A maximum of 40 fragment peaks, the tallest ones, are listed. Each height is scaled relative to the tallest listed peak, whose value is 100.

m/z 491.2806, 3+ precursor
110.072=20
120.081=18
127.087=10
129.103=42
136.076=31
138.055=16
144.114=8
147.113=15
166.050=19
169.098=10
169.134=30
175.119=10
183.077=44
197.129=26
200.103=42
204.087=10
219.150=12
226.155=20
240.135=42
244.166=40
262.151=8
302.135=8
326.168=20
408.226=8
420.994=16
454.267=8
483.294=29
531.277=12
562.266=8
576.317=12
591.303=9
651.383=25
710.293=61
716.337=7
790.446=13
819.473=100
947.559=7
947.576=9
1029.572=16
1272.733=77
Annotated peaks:
* 129.103 = y1-H2O
* 147.113 = y1
* 169.098 = int. PA
* 169.134 = int. PV-CO
* 183.077 = b2-NH3
* 197.129 = int. PV
* 200.103 = b2
* 226.155 = y2-H2O
* 240.135 = int. APA
* 244.166 = y2
* 408.226 = int. PAPAA
* 454.267 = int. PVEK
* 483.294 = y5
* 651.383 = y7
* 819.473 = y9
* 947.576 = y10
* 1272.733 = y13
Best hit: AQPVEKPAPAPAAPK, probability 99%
Modifications: none
Calculated monoisotopic mass: 1470.8195 Da
Precursor error: +0.3 ppm
Explained intensity: 62%
Backbone bonds with an ion: 7 of 14
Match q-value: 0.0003
Protein's organism: Enterobacter cloacae
Neutral mass: 1470.820 Da
Order not fixed by the main ion series: A1-Q2, P3-E5, P7-A8, P9-A10, P11-A13

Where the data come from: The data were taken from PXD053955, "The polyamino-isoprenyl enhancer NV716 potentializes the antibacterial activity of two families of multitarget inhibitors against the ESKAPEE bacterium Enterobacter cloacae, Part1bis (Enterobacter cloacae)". organism=Enterobacter cloacae. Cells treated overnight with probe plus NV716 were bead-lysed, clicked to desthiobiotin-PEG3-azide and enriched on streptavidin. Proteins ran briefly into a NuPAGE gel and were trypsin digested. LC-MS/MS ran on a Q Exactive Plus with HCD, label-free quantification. Sample details: strain: ATCC 23355; material: cell lysate; extract: streptavidin enrichment of click-labelled proteins. enzyme=trypsin. The experiment used Q Exactive Plus as its mass spectrometer. Where isotope peaks gave a fragment's charge, it was converted to its singly charged m/z.